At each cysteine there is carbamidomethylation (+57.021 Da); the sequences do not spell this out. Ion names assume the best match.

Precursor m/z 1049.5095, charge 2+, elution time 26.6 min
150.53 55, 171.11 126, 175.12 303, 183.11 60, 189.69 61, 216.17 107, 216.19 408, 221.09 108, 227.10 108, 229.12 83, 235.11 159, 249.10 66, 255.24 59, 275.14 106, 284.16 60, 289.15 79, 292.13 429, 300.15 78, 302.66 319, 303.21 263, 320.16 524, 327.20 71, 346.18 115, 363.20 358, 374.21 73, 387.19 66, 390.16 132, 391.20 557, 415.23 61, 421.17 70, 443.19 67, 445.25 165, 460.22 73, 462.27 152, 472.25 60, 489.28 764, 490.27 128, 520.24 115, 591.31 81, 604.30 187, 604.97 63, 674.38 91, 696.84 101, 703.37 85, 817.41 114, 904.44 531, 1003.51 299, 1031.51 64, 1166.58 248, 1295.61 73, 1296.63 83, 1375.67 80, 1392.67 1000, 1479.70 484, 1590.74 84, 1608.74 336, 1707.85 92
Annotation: y1 at 175.12, y2 at 303.21, y4 at 489.28, y5 at 604.30, y6 at 703.37, y7 at 817.41, y8 at 904.44, y9 at 1003.51, y10 at 1166.58, y11 at 1295.61, y12 at 1392.67, y12^2+ at 696.84, y13 at 1479.70, y14 at 1608.74, b3 at 320.16, b4 at 391.20, y3-NH3 at 415.23, y14-H2O at 1590.74, b5-H2O at 472.25, a4 at 363.20, AV internal at 171.11, GY internal at 221.09, PE internal at 227.10, VE internal at 229.12, YA internal at 235.11, GYA internal at 292.13, AVE internal at 300.15, AVES internal at 387.19, PEY internal at 390.16, y11 13C at 1296.63
Assignment: VGYAVESPEYVSNVDGEKR [near certain]
Modified residues: none
Elemental formula: C91H140N24O33
Monoisotopic mass: 2097.0015 Da
Matched intensity: 73%
Backbone bonds with an ion: 15 of 18
Precursor neutral mass: 2097.004 Da
Order taken from the database: V1-Y3, G16-E17

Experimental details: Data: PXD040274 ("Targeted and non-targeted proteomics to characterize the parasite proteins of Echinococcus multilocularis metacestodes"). Species of origin: Echinococcus multilocularis. Recorded for this sample: material: metacestode vesicle tissue; method: nanoLC C18, Q Exactive, data-dependent label-free. Digested with trypsin. Ions fragmented via HCD.